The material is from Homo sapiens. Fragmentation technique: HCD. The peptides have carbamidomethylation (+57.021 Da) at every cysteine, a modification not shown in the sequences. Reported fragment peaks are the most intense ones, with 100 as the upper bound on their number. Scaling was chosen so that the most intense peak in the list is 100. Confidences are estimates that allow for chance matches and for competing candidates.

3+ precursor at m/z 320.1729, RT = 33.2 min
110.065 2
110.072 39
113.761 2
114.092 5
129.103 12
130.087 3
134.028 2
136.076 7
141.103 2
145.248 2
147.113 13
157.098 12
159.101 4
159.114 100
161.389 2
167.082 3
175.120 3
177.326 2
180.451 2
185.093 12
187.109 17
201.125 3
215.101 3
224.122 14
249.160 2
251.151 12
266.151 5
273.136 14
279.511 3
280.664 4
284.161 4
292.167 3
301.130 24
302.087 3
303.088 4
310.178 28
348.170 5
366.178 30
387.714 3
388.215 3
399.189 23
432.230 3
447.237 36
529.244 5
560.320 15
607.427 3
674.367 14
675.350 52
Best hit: PSVN[Deamidated]IHYK
Assignment confidence: confident
Elemental formula: C44H67N11O13; Mass error: +5.1 ppm; Bond coverage: 6 of 7; Precursor neutral mass: 957.497 Da; Residues the ladder does not order: P1-S2
Fragment assignments: {"y1": 147.113, "y2": 310.178, "y3": 447.237, "y3^2+": 224.122, "y4": 560.320, "y4^2+": 280.664, "y5": 675.350, "y6^2+": 387.714, "b2": 185.093, "b3": 284.161, "b4": 399.189, "y1-H2O": 129.103, "y1-NH3": 130.087, "y2-H2O": 292.167, "b2-H2O": 167.082, "b3-H2O": 266.151, "a2": 157.098, "SV-CO internal": 159.114, "SV internal": 187.109, "IH internal": 251.151, "HY-CO internal": 273.136, "HY internal": 301.130, "N[Deamidated]IH internal": 366.178, "N[Deamidated]IHY internal": 529.244, "imm H": 110.072, "imm Y": 136.076}